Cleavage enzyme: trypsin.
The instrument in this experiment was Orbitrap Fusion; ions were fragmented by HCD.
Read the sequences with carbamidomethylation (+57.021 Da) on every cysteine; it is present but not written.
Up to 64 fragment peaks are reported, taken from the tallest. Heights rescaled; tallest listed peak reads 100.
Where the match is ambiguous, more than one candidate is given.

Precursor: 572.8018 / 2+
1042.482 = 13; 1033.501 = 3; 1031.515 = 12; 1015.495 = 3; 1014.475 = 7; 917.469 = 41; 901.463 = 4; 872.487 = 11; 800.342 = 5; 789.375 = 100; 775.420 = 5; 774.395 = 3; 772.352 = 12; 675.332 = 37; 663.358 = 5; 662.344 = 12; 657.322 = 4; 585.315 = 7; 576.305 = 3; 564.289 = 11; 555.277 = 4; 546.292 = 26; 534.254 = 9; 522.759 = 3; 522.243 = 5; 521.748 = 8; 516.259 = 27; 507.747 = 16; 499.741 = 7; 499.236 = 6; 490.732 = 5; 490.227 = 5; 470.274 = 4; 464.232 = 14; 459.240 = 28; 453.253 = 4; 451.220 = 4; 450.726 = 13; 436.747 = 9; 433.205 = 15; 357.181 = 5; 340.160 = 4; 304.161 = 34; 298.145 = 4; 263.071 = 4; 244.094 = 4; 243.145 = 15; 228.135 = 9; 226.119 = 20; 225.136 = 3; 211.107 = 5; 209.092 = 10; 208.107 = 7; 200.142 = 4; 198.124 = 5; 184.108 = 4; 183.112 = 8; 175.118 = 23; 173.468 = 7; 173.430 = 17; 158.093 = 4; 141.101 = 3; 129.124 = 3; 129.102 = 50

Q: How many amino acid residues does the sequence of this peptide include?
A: Its length is 9 residues.

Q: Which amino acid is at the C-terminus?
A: Arginine [R].

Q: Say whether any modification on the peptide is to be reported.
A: No.

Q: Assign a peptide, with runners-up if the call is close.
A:
1. INKNEIEER - 0.99

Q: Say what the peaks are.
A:
- 158.093: y1-17
- 175.118: y1
- 200.142: a2
- 211.107: b2-17
- 228.135: b2
- 243.145: int. NK
- 244.094: int. NE
- 304.161: y2
- 433.205: y3
- 450.726: y7-17(2+)
- 459.240: y7(2+)
- 470.274: b4
- 507.747: y8-17(2+)
- 516.259: y8(2+)
- 546.292: y4
- 564.289: prec-17(2+)
- 657.322: y5-18
- 675.332: y5
- 772.352: y6-17
- 789.375: y6
- 917.469: y7
- 1031.515: y8

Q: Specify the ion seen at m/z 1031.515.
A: The m/z 1031.515 peak is y8, meaning the last 8 residues (NKNEIEER), charge 1+.

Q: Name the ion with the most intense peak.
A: Peak m/z 789.375 -> y6: the last 6 residues (NEIEER), charge 1+.

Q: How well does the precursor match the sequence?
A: Error in ppm: +0.6 (calculated m/z 572.8015).